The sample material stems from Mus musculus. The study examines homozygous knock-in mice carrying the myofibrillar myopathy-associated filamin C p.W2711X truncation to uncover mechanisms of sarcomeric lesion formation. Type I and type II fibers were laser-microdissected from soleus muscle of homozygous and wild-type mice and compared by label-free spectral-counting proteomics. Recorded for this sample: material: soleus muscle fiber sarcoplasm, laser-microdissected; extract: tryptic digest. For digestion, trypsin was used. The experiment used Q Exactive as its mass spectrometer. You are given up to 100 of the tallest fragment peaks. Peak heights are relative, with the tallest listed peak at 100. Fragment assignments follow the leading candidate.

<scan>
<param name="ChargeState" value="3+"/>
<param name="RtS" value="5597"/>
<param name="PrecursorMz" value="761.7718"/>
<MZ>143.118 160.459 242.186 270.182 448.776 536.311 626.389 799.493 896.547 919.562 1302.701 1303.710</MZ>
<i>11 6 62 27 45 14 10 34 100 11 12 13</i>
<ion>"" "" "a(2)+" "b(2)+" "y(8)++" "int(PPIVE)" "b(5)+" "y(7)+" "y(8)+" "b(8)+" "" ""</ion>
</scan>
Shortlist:
1. (+57.02)-VIVKEPPVFSSFPPIVETLK, less likely, 35%